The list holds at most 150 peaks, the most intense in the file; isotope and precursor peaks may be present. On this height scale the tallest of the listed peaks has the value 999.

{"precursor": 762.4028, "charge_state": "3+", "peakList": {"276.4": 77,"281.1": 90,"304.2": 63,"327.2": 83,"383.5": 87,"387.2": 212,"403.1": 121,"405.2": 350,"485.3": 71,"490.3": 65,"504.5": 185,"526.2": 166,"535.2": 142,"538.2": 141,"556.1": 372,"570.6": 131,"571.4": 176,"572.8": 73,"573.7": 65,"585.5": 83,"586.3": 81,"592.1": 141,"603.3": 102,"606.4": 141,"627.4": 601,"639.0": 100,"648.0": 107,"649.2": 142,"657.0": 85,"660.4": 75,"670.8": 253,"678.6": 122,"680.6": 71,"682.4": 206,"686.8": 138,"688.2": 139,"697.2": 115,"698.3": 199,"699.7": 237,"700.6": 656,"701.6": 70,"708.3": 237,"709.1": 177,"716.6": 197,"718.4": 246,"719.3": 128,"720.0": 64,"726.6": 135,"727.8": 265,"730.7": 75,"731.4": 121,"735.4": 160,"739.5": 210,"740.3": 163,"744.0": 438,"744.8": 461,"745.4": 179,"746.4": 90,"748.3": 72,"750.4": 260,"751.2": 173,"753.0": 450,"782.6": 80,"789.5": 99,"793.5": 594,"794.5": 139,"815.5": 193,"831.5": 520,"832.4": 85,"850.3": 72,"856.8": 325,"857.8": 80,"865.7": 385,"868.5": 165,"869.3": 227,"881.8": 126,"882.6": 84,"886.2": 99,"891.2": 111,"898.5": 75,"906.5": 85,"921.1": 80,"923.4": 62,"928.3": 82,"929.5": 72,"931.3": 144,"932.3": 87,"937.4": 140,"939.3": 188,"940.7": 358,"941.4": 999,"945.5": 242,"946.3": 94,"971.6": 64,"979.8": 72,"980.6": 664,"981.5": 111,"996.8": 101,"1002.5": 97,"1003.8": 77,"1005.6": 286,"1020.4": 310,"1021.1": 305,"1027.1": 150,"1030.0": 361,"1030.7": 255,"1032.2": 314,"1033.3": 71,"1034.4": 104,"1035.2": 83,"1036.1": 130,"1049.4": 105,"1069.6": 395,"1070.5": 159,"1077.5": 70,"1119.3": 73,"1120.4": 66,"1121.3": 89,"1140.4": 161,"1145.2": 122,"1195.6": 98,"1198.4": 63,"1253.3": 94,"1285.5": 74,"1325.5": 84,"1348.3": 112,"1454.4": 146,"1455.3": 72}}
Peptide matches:
#1 ITLEVPSETVALSNMPVVEEK [low, 50%]
#2 ITIEVPSETVALSNMPVVEEK [low, 50%]
These differ only by I and L, which have the same mass.
Measured neutral mass: 2284.187 Da
Annotation for the leading candidate:
y3-H2O	387.2
y3	405.2
b10++	535.2
b5-H2O	538.2
b5	556.1
y5	603.3
b12++	627.4
b13++	670.8
y6-H2O	682.4
b14++	727.8
b15++	793.5
y7	831.5
y7 isotope	832.4
y16++	865.7
b8	869.3
b18++	941.4
y8	945.5
y8 isotope	946.3
y18++	979.8
b19++	1005.6
y9	1032.2
y9 isotope	1033.3
y19++	1036.1
b10	1069.6
b10 isotope	1070.5
y20-H2O++	1077.5

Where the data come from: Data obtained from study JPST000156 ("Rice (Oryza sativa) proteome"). Sample source (organism): Oryza sativa. The sample: material: undifferentiated cultured cells; extract: tryptic digest. Proteins were subjected to digestion with trypsin. The data come from LTQ Orbitrap. The fragment scans are low resolution (about ±0.5 m/z).